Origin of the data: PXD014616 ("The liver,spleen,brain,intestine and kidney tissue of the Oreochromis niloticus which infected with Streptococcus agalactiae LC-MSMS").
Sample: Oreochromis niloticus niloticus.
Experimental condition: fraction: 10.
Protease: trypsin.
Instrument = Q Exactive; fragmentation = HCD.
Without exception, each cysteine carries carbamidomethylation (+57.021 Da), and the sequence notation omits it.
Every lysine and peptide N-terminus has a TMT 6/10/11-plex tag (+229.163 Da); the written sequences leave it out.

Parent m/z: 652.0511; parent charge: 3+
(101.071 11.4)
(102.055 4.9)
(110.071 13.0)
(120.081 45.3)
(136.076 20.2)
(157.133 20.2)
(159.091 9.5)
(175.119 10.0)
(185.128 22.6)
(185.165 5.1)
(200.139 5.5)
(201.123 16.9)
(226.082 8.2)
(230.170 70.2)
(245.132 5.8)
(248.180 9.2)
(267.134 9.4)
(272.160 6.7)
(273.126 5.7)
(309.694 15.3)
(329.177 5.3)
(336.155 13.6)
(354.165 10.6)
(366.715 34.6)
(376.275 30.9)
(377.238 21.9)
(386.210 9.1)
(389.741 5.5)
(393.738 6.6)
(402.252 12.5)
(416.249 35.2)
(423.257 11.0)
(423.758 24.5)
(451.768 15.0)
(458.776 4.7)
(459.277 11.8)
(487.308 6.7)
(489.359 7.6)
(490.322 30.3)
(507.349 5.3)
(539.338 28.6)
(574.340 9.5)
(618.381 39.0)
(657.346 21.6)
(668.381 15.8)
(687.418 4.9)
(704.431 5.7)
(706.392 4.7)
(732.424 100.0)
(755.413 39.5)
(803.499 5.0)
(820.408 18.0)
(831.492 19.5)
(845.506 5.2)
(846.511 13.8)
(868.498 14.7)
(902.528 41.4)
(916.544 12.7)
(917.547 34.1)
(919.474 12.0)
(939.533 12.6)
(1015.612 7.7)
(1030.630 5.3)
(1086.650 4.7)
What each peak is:
| m/z | ion |
|---|---|
| 732.424 | b4 |
| 230.170 | intact tag |
| 120.081 | immonium F |
| 902.528 | b6 |
| 755.413 | y4 |
| 618.381 | b3 |
| 490.322 | b2 |
| 539.338 | y2 |
| 185.128 | int. AL |
| 377.238 | b1 |
| 136.076 | immonium Y |
| 157.133 | int. AL-CO |
| 831.492 | b5 |
| 201.123 | int. LS |
| 668.381 | y3 |
| 868.498 | y5 |
| 939.533 | y6 |
| 101.071 | immonium Q |
| 574.340 | int. SEK |
| 1015.612 | b7 |
| 272.160 | int. ALS |
| 487.308 | int. EK |
| 704.431 | a4 |
| 803.499 | a5 |
| 102.055 | immonium E |
| 1086.650 | b8 |
Putative peptide: FLQNVALALSEKY
Confidence: 99%
Other contenders: none
Modifications: only the fixed ones; Elemental formula: C86[13C]8H150N18[15N]2O24; Calculated monoisotopic mass: 1953.1341 Da; Precursor error: -1.3 ppm; Matched intensity: 57%; Bonds covered: 11 of 12; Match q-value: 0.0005; Taxon: Oreochromis niloticus; Residues the ladder does not order: K12-Y13